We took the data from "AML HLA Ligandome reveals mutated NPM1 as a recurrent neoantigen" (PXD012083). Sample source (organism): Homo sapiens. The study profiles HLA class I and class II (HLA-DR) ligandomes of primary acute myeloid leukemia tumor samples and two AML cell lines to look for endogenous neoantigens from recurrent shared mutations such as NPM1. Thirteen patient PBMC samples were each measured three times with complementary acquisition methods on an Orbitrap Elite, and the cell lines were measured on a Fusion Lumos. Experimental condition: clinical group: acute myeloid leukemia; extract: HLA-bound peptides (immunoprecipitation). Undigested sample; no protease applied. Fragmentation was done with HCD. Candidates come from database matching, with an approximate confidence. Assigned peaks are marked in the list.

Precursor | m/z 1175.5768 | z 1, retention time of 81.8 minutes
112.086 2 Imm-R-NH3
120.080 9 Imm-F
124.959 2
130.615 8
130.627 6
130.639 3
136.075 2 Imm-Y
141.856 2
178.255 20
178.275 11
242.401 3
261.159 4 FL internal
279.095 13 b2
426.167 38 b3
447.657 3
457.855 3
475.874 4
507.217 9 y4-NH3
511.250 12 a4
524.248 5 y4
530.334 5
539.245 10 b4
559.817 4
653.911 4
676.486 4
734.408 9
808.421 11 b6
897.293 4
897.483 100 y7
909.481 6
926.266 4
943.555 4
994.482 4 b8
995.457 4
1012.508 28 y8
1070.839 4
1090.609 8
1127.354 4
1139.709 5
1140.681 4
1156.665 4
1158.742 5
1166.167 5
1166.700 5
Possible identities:
1) YDFLIREGY, probability 99%
Precursor error: +3.1 ppm
Explained intensity: 61%
Bond coverage: 7 of 8
From protein: Transcriptional adapter 2-alpha (TADA2A, O75478)